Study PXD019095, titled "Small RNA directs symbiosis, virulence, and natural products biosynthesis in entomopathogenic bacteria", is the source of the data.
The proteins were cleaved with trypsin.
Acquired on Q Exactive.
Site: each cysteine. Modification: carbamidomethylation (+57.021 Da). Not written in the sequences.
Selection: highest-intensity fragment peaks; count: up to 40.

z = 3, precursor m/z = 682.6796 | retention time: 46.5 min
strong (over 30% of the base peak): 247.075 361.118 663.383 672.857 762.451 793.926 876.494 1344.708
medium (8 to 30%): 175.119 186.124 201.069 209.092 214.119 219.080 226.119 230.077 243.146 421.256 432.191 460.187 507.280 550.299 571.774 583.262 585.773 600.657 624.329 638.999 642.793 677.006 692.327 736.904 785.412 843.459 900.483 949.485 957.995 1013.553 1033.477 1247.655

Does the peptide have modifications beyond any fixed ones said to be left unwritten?
None to report.

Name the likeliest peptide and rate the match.
MDNVNKPSFHNVLEFVR (confident)

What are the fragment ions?
- y1 +R, 175.12
- y3 +FV, 421.26
- y4 +E, 550.30
- y5 +L, 663.38
- y6 +V, 762.45
- y7 +N, 876.49
- y8 +H, 1013.55
- y8 2+, 507.28
- y10 +SF, 1247.66
- y10 2+, 624.33
- y11 +P, 1344.71
- y11 2+, 672.86
- y12 2+ +K, 736.90
- y13 2+ +N, 793.93
- y14 2+ +V, 843.46
- y15 2+ +N, 900.48
- y15 3+, 600.66
- y16 2+ +D, 958.00
- y16 3+, 639.00
- b2 +MD, 247.08
- b3 +N, 361.12
- b4 +V, 460.19
- b9, 1033.48
- b10 2+ +H, 585.77
- b11 2+ +N, 642.79
- b12 2+ +V, 692.33
- y13-NH3 2+, 785.41
- y16-NH3 2+, 949.49
- a2, 219.08
- a4, 432.19
- p-NH3 3+, 677.01
- int NV-CO, 186.12
- int NV, 214.12
- int DN, 230.08
- int NK, 243.15
- int PSFHN, 583.26